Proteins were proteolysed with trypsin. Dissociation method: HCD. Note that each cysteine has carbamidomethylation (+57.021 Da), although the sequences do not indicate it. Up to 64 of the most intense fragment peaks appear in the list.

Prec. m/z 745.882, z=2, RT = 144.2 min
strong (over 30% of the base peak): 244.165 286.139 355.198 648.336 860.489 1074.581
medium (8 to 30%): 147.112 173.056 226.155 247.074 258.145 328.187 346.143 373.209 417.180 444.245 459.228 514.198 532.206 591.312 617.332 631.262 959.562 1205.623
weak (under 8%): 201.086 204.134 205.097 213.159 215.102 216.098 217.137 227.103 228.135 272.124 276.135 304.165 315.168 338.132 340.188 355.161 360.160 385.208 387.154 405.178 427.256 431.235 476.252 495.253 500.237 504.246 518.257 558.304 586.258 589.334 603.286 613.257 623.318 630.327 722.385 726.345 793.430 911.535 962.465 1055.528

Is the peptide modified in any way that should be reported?
Modifications to report: none.

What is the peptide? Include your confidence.
  DGLMDVLVGFAEPK (secure)

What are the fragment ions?
244.165,y2
286.139,b3
648.336,y6
860.489,y8
1074.581,y10
355.198,y3-H2O
1205.623,y11
258.145,a3
959.562,y9
444.245,y4
346.143,internal-MDV
532.206,b5
247.074,internal-MD
459.228,internal-LMDV
226.155,y2-H2O
591.312,y5
328.187,internal-DVL
173.056,b2
373.209,y3
514.198,b5-H2O
417.180,b4
147.112,y1
276.135,internal-GFA
427.256,internal-DVLV
227.103,internal-EP
205.097,internal-GF
405.178,internal-GFAE
360.160,internal-LMD
213.159,internal-VL
215.102,internal-DV
304.165,internal-VGF
201.086,internal-AE
726.345,b7-H2O
630.327,y6-H2O

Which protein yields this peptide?
Rhs family protein (B9G79_16685, A0A1Z3NCC8, Bdellovibrio bacteriovorus), residues 161 to 174.

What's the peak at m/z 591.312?
Ion: y5. m/z: 591.312. Corresponds to the last 5 residues (FAEPK), charge 1+.

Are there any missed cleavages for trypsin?
No missed sites.